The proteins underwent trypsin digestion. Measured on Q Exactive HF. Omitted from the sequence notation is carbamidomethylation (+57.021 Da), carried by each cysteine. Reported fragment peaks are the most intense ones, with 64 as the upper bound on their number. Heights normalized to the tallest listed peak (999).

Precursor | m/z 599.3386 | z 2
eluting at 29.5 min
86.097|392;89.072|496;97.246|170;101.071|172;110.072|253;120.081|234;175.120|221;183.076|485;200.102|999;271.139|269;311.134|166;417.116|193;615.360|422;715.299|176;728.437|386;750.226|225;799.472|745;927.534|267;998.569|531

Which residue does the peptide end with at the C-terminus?
R, that is, arginine.

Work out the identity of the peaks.
175.12 -> y1+ | 615.36 -> y5+ | 728.44 -> y6+ | 799.47 -> y7+ | 927.53 -> y8+ | 998.57 -> y9+ | 200.10 -> b2+ | 271.14 -> b3+ | 183.08 -> b2-NH3+ | 86.10 -> imm. L/I | 101.07 -> imm. Q

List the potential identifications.
AQAQAILQQAR, firm

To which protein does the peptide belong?
Collagen alpha-1(XI) chain (Col11a1, P20909, Rattus norvegicus), residues 512 to 522; it is shared, with other genes numbering 1.

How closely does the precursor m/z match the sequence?
A theoretical m/z of 599.3386 puts the error at +0.1 ppm.

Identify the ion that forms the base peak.
Ion b2+ is the peak at m/z 200.102: the first 2 residues (AQ), charge 1+.

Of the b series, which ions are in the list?
b2 and b3.